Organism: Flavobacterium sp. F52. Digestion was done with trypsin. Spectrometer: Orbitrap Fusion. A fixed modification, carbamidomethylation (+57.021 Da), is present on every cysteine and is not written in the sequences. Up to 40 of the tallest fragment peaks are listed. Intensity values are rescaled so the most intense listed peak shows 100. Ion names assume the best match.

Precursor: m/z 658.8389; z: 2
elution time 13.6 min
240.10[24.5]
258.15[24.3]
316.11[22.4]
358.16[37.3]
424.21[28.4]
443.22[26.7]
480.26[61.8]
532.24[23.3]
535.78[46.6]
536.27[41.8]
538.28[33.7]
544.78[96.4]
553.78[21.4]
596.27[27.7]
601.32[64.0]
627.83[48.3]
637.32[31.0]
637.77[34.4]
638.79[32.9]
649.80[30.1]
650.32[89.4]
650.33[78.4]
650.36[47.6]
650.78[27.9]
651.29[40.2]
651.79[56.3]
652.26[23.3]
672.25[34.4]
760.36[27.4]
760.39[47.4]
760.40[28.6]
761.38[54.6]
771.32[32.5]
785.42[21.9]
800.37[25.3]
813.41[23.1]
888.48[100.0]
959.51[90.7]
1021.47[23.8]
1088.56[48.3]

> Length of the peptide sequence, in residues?
11 residues in total.

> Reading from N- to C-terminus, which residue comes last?
K, lysine.

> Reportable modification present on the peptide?
Negative.

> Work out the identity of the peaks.
y6+ = 760.39, y7+ = 888.48, y8+ = 959.51, y8++ = 480.26, y9+ = 1088.56, y9++ = 544.78, y10++ = 601.32, b3+ = 358.16, b7+ = 800.37, y2-H2O+ = 258.15, y9-H2O++ = 535.78, y9-NH3++ = 536.27, prec-NH3++ = 650.33, int EAKN = 443.22

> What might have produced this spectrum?
1. DIEAKNEQLEK, 99%

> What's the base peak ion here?
m/z 888.48 is assigned as y7+, that is, the last 7 residues (KNEQLEK), charge 1+.

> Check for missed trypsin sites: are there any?
No cut occurred after K5, so the count is 1.

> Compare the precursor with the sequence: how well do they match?
The calculated value is m/z 658.8383, and the resulting error is +1.0 ppm.